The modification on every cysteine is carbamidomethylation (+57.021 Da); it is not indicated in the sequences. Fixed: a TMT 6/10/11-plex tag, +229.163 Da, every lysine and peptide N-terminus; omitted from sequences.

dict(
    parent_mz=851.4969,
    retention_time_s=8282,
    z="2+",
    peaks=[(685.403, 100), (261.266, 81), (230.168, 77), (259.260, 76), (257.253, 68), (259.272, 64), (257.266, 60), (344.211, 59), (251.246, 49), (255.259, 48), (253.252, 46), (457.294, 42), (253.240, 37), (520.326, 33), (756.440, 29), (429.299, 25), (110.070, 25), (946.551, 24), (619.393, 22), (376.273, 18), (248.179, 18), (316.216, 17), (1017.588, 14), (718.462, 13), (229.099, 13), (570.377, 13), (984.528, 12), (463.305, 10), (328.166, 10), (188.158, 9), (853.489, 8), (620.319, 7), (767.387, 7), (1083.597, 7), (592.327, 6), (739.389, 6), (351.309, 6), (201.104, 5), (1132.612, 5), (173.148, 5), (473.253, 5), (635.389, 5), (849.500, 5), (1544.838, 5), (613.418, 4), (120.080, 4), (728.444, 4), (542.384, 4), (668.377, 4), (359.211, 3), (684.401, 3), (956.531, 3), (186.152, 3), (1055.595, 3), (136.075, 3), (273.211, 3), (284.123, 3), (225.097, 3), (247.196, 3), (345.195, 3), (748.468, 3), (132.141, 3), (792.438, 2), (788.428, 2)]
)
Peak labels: 376.273 [y1 +K] | 463.305 [y2 +S] | 520.326 [y3 +G] | 619.393 [y4 +V] | 718.462 [y5 +V] | 849.500 [y6 +M] | 946.551 [y7 +P] | 1017.588 [y8 +A] | 1132.612 [y9 +D] | 344.211 [b1 +N] | 457.294 [b2 +L] | 570.377 [b3 +L] | 685.403 [b4 +D] | 756.440 [b5 +A] | 853.489 [b6 +P] | 984.528 [b7 +M] | 1083.597 [b8 +V] | 668.377 [b4-NH3] | 316.216 [a1] | 429.299 [a2] | 542.384 [a3] | 728.444 [a5] | 956.531 [a7] | 284.123 [int. DAP] | 328.166 [int. PMV] | 230.168 [tag ion]
Leading candidate: NLLDAPMVVGSK
Certainty: confident, 99%
Modified residues: only the fixed ones
Precursor error: -6.4 ppm
Explained intensity: 45%
Measured neutral mass: 1700.979 Da
Residues the ladder does not order: none

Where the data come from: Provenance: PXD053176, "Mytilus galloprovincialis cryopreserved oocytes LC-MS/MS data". The sample under study is from Mytilus galloprovincialis. Experimental condition: material: oocytes; multiplexed conditions: seawater control, DMSO 1.5 M, ethylene glycol 1.5 M, each cryoprotectant with flash freezing or monitored slow freezing; fraction: 7. Proteins were digested with trypsin. MS/MS acquired on LTQ Orbitrap Elite.